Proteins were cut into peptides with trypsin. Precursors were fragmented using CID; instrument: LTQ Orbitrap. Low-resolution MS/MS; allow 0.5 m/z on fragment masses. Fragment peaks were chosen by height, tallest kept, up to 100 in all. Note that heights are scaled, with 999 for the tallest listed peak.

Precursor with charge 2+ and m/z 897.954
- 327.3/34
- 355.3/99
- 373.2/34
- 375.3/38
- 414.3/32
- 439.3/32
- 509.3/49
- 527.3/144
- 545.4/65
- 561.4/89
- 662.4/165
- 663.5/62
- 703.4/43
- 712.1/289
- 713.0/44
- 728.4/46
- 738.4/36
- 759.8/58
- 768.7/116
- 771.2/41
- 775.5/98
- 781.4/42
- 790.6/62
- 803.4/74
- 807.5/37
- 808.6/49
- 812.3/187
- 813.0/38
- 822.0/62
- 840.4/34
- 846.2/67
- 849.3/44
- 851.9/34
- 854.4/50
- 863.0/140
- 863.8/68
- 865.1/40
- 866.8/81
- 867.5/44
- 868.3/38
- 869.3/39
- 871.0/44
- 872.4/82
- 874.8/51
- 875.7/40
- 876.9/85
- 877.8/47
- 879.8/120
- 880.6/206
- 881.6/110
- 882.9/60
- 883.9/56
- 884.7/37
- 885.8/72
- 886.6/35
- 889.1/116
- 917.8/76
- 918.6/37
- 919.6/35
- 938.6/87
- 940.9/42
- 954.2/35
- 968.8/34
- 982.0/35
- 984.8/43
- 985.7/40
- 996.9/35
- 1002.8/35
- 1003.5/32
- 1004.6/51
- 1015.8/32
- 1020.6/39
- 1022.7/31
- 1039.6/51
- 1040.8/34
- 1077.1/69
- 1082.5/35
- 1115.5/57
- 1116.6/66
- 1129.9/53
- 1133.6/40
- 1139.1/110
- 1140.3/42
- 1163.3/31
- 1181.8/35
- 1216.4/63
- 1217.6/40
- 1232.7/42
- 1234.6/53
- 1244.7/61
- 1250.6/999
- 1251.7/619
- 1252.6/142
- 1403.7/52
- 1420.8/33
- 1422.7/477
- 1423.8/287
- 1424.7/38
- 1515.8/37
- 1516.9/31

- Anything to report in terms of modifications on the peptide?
  Modified: yes (carbamidomethylation on D5).

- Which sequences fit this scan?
  1. ATSID[Carbamidomethyl]PNTYITWIDK	90%

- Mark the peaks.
  375.3 y3+ +IDK; 561.4 y4+ +W; 662.4 y5+ +T; 775.5 y6+ +I; 938.6 y7+ +Y; 1039.6 y8+ +T; 1250.6 y10+ +PN; 1422.7 y11+ +D[Carbamidomethyl]; 712.1 y11++; 768.7 y12++ +I; 812.3 y13++ +S; 373.2 b4+; 545.4 b5+ +D[Carbamidomethyl]; 1020.6 b9+; 1133.6 b10+ +I; 1234.6 b11+ +T; 1420.8 b12+ +W; 1232.7 y10-H2O+; 355.3 b4-H2O+; 527.3 b5-H2O+; 738.4 b7-H2O+; 840.4 b8-NH3+; 1115.5 b10-H2O+; 1116.6 b10-NH3+; 1403.7 b12-NH3+; 1515.8 b13-H2O+; 728.4 a7+; 889.1 precursor-H2O++; 663.5 y5+ M+1; 1040.8 y8+ M+1; 1251.7 y10+ M+1; 1423.8 y11+ M+1

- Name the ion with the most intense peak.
  You are looking at y10+ at m/z 1250.6, which corresponds to the last 10 residues (PNTYITWIDK), charge 1+.